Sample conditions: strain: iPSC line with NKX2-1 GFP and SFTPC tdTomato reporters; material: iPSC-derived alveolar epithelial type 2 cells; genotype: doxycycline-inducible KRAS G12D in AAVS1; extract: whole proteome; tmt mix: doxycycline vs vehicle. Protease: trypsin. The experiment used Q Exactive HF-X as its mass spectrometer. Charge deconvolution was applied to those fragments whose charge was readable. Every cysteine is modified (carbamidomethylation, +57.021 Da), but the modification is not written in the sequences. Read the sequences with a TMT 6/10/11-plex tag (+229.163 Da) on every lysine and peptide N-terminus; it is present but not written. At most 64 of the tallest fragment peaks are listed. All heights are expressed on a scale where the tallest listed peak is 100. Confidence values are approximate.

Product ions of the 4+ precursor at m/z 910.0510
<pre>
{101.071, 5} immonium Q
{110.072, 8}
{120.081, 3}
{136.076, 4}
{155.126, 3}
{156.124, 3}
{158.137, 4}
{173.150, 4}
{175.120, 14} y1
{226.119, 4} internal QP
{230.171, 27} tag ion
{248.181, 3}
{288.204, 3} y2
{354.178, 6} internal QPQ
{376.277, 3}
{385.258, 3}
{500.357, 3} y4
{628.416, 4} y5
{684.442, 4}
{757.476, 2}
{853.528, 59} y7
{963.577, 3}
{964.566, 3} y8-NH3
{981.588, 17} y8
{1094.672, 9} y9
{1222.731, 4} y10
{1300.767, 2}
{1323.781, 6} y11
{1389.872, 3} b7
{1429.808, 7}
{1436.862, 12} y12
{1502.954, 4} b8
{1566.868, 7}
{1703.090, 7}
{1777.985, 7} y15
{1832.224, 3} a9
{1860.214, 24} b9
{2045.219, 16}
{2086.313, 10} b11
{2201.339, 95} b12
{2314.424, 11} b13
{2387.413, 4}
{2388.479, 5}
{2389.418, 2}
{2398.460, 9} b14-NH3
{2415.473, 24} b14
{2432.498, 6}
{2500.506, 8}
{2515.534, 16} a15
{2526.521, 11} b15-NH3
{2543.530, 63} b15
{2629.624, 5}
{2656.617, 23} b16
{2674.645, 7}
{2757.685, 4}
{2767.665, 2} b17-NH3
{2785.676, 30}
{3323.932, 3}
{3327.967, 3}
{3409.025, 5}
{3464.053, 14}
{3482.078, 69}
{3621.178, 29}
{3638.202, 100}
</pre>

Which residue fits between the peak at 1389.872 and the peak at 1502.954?
Observed difference: 113.082. Matching residue: leucine or isoleucine (L/I). Residue mass: 113.084.

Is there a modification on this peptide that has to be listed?
No.

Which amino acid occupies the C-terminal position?
It is arginine (R).

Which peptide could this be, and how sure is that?
SKGTAEKLKPEDITQIQPQQLVLR (very strong)

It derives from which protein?
Integrin beta-1 (ITGB1, P05556), residues 99 to 122.

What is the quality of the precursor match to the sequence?
The error is 0.0 ppm, given a calculated m/z of 910.0510.

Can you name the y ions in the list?
y1, y2, y4, y5, y7, y8, y9, y10, y11, y12 and y15.

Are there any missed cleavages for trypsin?
Yes; the enzyme missed 2, after K2 and K7.